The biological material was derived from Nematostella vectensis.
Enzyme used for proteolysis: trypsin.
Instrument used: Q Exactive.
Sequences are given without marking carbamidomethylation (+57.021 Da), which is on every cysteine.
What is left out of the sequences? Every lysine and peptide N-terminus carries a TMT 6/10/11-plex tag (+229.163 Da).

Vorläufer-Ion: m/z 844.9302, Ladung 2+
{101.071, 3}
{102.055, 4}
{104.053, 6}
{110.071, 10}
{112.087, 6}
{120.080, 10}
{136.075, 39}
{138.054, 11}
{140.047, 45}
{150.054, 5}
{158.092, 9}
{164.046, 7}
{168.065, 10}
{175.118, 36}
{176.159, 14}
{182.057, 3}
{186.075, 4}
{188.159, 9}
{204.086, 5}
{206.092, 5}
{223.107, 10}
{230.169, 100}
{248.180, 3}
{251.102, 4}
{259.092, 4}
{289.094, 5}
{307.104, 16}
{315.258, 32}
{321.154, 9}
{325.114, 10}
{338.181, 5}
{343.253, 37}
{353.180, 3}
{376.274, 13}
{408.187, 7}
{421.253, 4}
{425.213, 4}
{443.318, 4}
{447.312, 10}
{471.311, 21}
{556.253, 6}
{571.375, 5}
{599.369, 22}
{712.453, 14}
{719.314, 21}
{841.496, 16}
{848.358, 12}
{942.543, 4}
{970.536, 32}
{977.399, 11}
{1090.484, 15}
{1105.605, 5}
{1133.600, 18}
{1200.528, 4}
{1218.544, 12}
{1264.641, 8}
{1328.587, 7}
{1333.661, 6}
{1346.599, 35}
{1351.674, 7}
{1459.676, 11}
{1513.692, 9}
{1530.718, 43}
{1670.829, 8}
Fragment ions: 175.118 (y1+ +R), 338.181 (y2+ +Y), 425.213 (y3+ +S), 556.253 (y4+ +M), 719.314 (y5+ +Y), 848.358 (y6+ +E), 977.399 (y7+ +E), 1090.484 (y8+ +I), 1218.544 (y9+ +Q), 1346.599 (y10+ +Q), 343.253 (b1+ +I), 471.311 (b2+ +Q), 599.369 (b3+ +Q), 712.453 (b4+ +I), 841.496 (b5+ +E), 970.536 (b6+ +E), 1133.600 (b7+ +Y), 1264.641 (b8+ +M), 1351.674 (b9+ +S), 158.092 (y1-NH3+), 321.154 (y2-NH3+), 408.187 (y3-NH3+), 1200.528 (y9-H2O+), 1328.587 (y10-H2O+), 1333.661 (b9-H2O+), 315.258 (a1+), 443.318 (a2+), 571.375 (a3+), 942.543 (a6+), 1105.605 (a7+), 223.107 (internal SY-CO), 251.102 (internal SY), 259.092 (internal EE), 101.071 (imm(Q)), 102.055 (imm(E)), 104.053 (imm(M)), 112.087 (imm(R-NH3)), 136.075 (imm(Y)), 230.169 (cleaved tag)
Best hit: IQQIEEYMSYR (99%)
Formula: C72[13C]4H118N17[15N]O23S
Calculated monoisotopic mass: 1687.8442 Da
Error: +0.9 ppm
Intensity explained: 69%
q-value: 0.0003
Precursor neutral mass: 1687.846 Da
Residues whose order the peaks leave open: none